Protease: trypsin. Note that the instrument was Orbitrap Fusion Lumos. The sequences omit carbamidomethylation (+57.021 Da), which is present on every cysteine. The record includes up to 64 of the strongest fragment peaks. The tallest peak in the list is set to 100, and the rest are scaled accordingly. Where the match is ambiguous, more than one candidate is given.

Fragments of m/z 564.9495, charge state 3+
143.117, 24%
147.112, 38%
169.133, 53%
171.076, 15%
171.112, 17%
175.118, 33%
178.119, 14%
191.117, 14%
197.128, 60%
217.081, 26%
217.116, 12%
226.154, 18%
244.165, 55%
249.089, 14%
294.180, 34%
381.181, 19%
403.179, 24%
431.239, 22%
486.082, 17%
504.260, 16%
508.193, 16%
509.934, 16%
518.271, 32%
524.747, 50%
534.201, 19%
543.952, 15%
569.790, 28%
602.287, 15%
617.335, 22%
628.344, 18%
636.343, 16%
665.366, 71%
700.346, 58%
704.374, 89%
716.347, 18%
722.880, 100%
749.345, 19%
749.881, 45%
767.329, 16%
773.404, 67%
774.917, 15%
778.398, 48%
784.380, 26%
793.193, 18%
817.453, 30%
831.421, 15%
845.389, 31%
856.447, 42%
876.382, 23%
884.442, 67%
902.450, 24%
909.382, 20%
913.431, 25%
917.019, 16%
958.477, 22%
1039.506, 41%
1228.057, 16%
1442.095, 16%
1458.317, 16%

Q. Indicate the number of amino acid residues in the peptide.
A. Peptide length = 15 residues.

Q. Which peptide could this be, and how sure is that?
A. M(ox)TN(deam)GDRLAISVSHFK [confident, 99%]

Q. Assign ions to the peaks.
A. 147.112 [y1] | 249.089 [b2] | 294.180 [y2] | 403.179 [b7²⁺] | 431.239 [y3] | 518.271 [y4] | 617.335 [y5] | 628.344 [y11-NH3²⁺] | 665.366 [y12²⁺] | 704.374 [y6] | 722.880 [y13²⁺] | 773.404 [y14²⁺] | 817.453 [y7] | 876.382 [b8]